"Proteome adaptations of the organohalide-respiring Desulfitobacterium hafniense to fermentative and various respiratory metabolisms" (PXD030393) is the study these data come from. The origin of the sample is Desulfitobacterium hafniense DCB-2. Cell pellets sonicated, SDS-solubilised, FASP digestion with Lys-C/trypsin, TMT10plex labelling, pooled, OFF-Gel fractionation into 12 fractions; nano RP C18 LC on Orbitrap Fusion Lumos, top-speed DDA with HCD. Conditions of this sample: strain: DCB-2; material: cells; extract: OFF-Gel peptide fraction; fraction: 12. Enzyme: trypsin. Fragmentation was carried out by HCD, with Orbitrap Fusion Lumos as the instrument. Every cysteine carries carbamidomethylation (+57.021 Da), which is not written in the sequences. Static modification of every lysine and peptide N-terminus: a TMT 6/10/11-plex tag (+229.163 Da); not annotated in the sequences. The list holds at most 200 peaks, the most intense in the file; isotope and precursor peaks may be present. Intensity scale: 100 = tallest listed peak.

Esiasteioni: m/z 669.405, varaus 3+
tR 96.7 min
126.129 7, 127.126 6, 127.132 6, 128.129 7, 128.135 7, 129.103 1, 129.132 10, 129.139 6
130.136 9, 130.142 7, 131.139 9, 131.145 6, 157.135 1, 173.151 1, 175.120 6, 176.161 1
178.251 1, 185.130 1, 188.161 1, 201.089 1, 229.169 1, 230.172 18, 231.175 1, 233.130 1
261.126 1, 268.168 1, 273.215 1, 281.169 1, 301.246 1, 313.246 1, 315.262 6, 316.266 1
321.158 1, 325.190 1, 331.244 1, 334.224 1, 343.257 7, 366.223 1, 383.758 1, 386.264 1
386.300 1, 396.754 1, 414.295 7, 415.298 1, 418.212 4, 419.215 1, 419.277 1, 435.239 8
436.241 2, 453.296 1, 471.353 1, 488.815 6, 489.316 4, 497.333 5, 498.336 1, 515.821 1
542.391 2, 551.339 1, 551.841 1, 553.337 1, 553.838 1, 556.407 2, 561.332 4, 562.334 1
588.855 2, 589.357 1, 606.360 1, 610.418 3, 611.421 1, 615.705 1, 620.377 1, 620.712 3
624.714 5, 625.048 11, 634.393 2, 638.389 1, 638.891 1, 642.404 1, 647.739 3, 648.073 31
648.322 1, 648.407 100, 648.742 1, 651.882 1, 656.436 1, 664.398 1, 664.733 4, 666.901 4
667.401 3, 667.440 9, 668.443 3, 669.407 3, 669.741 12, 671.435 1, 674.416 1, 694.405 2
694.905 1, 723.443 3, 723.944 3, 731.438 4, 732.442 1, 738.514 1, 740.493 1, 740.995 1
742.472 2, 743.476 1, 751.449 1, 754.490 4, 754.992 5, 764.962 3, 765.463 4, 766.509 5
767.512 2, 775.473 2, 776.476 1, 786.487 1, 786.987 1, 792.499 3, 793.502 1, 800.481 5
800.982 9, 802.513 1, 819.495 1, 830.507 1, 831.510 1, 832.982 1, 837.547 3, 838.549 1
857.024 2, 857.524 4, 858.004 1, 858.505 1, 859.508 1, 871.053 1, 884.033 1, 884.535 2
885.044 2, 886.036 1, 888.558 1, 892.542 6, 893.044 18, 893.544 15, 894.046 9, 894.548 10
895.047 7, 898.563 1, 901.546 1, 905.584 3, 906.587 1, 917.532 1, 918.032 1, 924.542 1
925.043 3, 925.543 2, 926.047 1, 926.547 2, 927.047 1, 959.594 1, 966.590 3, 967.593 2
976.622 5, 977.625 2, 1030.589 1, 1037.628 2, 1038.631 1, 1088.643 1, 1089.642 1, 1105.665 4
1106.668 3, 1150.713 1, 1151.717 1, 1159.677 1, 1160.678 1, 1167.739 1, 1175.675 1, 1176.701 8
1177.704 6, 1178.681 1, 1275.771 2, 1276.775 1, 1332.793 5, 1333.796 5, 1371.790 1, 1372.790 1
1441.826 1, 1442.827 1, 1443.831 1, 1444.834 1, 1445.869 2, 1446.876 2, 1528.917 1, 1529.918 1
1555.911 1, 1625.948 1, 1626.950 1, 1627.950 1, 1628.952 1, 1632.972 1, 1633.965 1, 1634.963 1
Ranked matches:
  LAM[+15.9949]LGVAEALKPYR - 0.99
PTMs: oxidation on M3; Monoisotopic mass: 2005.1800 Da; Cleavages seen: 12 of 13; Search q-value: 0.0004; From protein: DNA polymerase I (polA, B8FU82); Neutral mass: 2005.193 Da; Residues the ladder does not order: P12-Y13
Fragment annotation: y1 175.120, y3 435.239, y4 792.499, y4^2+ 396.754, y5 905.584, y5^2+ 453.296, y6 976.622, y6^2+ 488.815, y7 1105.665, y7^2+ 553.337, y8 1176.701, y8^2+ 588.855, y9 1275.771, y9^2+ 638.389, y10 1332.793, y10^2+ 666.901, y11 1445.869, y11^2+ 723.443, b1 343.257, b2 414.295, b3 561.332, b4 674.416, b5 731.438, b6 830.507, b7 901.546, b8 1030.589, b11^2+ 786.487, y2-NH3 321.158, y3-NH3 418.212, y4-NH3 775.473, y5-NH3 888.558, y6-NH3 959.594, y7-NH3 1088.643, y8-NH3 1159.677, y12-CH4SO 1528.917, b3-CH4SO 497.333, b4-CH4SO 610.418, b5-CH4SO 667.440, b6-CH4SO 766.509, b7-CH4SO 837.547, b8-CH4SO 966.590, b9-CH4SO 1037.628, b10-CH4SO 1150.713, a1 315.262, a2 386.300, a6 802.513, p-CH4SO^3+ 648.073, p^3+ 669.407, internal ALK 542.391, internal EALK 671.435, intact tag 230.172, reporter 126.129, reporter 127.126, reporter 127.132, reporter 128.129, reporter 128.135, reporter 129.132, reporter 129.139, reporter 130.136, reporter 130.142, reporter 131.139, reporter 131.145, intact tag isotope 231.175, a1 isotope 316.266, b2 isotope 415.298, y3-NH3 isotope 419.215, y3 isotope 436.241, y6^2+ isotope 489.316, b3-CH4SO isotope 498.336, y7^2+ isotope 553.838, b3 isotope 562.334, y8^2+ isotope 589.357, b4-CH4SO isotope 611.421, y9^2+ isotope 638.891, y10^2+ isotope 667.401, b5-CH4SO isotope 668.443, y11^2+ isotope 723.944, b5 isotope 732.442, b6-CH4SO isotope 767.512, y4-NH3 isotope 776.476, b11^2+ isotope 786.987, y4 isotope 793.502, b6 isotope 831.510, b7-CH4SO isotope 838.549, y5 isotope 906.587, b8-CH4SO isotope 967.593, y6 isotope 977.625, b9-CH4SO isotope 1038.631, y7-NH3 isotope 1089.642, y7 isotope 1106.668, b10-CH4SO isotope 1151.717, y8-NH3 isotope 1160.678, y8 isotope 1177.704, y9 isotope 1276.775, y10 isotope 1333.796, y11 isotope 1446.876, y12-CH4SO isotope 1529.918